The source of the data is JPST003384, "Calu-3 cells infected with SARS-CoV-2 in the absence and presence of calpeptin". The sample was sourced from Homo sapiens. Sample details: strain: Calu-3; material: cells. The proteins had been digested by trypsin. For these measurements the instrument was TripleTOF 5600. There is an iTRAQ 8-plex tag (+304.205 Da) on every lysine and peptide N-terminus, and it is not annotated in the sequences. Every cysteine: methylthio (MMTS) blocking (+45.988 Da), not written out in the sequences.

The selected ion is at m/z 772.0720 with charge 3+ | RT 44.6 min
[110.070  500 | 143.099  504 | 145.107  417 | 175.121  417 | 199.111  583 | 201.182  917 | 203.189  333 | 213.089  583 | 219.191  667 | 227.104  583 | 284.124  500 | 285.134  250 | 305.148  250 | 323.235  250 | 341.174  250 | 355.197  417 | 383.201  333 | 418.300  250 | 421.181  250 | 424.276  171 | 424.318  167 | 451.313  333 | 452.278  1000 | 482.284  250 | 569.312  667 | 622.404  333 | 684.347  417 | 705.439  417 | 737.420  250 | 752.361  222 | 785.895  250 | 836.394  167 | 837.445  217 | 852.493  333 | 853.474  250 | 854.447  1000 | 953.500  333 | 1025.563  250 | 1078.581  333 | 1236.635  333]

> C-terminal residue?
Residue: arginine (R).

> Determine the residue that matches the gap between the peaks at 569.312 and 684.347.
Observed 115.035, residue mass 115.027, matched to aspartate (D).

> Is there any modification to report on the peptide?
No, nothing to report.

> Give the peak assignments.
immonium H	110.070
y1	175.121
PDA internal	284.124
b1	452.278
y4	482.284
y5	569.312
y6	684.347
b5	852.493
y8	854.447
y9	953.500
b7	1078.581
y12	1236.635

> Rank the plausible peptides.
FLGTEPEPDAVGLDSGHIR
How sure: 99%
Not ruled out: none in contention

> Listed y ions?
y1, y4, y5, y6, y8, y9 and y12.

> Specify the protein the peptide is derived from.
Thiosulfate sulfurtransferase (TST, Q16762), residues 188 to 206.

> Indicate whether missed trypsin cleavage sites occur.
No, none.